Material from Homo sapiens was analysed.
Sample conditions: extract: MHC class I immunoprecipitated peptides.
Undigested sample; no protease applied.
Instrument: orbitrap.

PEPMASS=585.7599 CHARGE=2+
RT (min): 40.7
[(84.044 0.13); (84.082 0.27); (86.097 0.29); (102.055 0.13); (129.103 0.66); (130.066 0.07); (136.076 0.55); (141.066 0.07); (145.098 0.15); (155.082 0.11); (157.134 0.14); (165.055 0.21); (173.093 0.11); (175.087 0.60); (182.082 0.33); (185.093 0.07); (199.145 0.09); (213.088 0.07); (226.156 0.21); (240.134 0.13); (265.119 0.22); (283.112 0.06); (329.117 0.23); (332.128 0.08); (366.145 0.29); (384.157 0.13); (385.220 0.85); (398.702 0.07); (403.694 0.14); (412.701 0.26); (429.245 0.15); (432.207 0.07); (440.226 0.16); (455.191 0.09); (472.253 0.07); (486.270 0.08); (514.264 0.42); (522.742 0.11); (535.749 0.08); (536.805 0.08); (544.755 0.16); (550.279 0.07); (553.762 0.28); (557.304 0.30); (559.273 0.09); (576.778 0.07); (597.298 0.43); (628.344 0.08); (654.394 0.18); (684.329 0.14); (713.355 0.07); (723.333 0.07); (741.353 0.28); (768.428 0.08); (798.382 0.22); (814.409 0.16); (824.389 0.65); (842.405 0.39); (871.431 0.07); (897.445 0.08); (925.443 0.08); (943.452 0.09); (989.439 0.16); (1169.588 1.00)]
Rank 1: RIDPDSGTM(ox)Y - 99%
Modified residues: oxidation on M9; Calculated monoisotopic mass: 1169.5023 Da; Precursor mass error: +2.5 ppm; Share of listed intensity explained: 41%; Cleavages seen: 6 of 9; Protein's organism: Homo sapiens; Order not fixed by the main ion series: R1-D3, P4-D5
Peak identities:
86.097	L/I immonium
136.076	Y immonium
182.082	y1+
265.119	y2-CH4SO+
329.117	y2+
385.220	b3+
412.701	b8-H2O++
553.762	p-CH4SO++
597.298	b5+
684.329	b6+
713.355	a7+
723.333	b7-H2O+
741.353	b7+
814.409	a8+
824.389	b8-H2O+
842.405	b8+
925.443	b9-CH4SO+
989.439	b9+